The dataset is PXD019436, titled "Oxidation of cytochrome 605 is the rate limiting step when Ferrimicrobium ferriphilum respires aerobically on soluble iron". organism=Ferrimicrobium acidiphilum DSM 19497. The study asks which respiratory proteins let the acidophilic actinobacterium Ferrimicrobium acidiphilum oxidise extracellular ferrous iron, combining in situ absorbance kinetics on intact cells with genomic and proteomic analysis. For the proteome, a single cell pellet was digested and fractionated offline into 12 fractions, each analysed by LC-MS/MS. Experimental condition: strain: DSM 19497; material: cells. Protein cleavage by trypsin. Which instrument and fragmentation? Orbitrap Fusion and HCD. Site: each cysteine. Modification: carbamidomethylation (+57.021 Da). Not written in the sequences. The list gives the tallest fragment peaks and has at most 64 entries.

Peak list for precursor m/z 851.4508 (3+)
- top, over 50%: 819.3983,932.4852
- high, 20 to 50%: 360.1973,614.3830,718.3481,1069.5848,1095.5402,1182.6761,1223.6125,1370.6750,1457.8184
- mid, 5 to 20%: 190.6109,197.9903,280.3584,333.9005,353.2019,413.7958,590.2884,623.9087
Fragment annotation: 360.1973 -> y3; 590.2884 -> y5; 718.3481 -> y6; 819.3983 -> y7; 932.4852 -> y8; 1069.5848 -> b12; 1095.5402 -> y9; 1182.6761 -> b13; 1223.6125 -> y11; 1370.6750 -> y12; 1457.8184 -> b16
Top hit: GELTGGLVTGALLFGAYLTQTEGQR [strong, 90%]
Chemical formula: C113H182N30O37 | Theoretical neutral mass: 2551.3282 Da | Share of listed intensity explained: 77% | Bonds covered: 9 of 24 | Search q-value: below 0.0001 | Precursor neutral mass: 2551.331 Da | Order taken from the database: G1-L12, G15-A16, T21-E22, G23-R25